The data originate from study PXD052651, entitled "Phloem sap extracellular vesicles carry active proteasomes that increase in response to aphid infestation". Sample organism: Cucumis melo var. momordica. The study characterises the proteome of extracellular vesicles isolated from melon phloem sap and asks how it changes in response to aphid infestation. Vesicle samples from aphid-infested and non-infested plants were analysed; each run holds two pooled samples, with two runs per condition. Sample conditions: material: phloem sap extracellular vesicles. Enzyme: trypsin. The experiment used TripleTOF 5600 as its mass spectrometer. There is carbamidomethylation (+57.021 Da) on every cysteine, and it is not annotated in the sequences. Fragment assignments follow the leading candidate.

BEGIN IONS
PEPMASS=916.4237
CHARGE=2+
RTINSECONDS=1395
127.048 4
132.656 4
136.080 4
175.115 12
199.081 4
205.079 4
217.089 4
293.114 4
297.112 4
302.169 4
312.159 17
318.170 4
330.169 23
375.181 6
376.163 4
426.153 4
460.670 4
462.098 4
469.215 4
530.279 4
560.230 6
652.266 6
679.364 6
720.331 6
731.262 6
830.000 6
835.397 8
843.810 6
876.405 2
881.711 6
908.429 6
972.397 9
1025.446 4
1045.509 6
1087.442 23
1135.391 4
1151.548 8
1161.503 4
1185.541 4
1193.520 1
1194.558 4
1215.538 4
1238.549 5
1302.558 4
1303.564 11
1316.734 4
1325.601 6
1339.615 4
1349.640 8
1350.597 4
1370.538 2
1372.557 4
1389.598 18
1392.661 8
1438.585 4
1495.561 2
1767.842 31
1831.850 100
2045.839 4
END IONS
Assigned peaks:
  1831.850 precursor
  330.169 b3
  1087.442 y9
  1389.598 y12
  312.159 b3-H2O
  972.397 y8
  720.331 b13-H2O++
  1325.601 y12-CH4SO
  1302.558 y11
  1372.557 y12-NH3
  302.169 a3
  530.279 b5
  1215.538 y10
Best candidate: DTLLSSKDSAEM(+15.99)YAER, very likely
Modified residues: oxidation on M12
Explained intensity: 48%
Cleavages seen: 6 of 15
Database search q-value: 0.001
Taxon: Cucumis melo
Measured neutral mass: 1830.833 Da